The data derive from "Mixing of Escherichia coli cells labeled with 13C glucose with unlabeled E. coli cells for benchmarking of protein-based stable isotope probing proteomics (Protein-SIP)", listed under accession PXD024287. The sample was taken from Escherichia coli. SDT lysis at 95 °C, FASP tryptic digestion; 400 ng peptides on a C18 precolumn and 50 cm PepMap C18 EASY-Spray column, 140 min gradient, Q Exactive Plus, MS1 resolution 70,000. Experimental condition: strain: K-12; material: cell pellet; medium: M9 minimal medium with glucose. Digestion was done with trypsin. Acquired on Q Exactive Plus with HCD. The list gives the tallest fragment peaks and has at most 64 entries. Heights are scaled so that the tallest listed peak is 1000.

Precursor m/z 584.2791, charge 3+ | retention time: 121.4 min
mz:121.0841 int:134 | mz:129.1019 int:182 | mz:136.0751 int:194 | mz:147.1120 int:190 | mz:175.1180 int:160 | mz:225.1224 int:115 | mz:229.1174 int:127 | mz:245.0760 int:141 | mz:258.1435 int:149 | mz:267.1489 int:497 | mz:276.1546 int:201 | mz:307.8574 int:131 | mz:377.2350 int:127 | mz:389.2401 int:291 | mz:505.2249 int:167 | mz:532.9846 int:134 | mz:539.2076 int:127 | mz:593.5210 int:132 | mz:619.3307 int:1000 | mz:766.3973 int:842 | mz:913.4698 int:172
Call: FFDELDAFFTELEK - 99%
Molecular formula: C84H115N15O26 | Calculated mass: 1749.8138 Da | Error: +1.0 ppm | Bonds covered: 7 of 13 | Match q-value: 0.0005 | From protein: Cellulose biosynthesis protein BcsG (bcsG, P37659) | Protein positions: 417-430 | Taxon: Escherichia coli | Residues whose order the peaks leave open: F1-E4, L5-A7, T10-E11
Annotation:
mz:121.0841 int:134 <none> | mz:129.1019 int:182 <y1-H2O> | mz:136.0751 int:194 <none> | mz:147.1120 int:190 <y1> | mz:175.1180 int:160 <none> | mz:225.1224 int:115 <none> | mz:229.1174 int:127 <int LD> | mz:245.0760 int:141 <int DE> | mz:258.1435 int:149 <y2-H2O> | mz:267.1489 int:497 <a2> | mz:276.1546 int:201 <y2> | mz:307.8574 int:131 <none> | mz:377.2350 int:127 <none> | mz:389.2401 int:291 <y3> | mz:505.2249 int:167 <int FDEL> | mz:532.9846 int:134 <none> | mz:539.2076 int:127 <b4> | mz:593.5210 int:132 <none> | mz:619.3307 int:1000 <y5> | mz:766.3973 int:842 <y6> | mz:913.4698 int:172 <y7>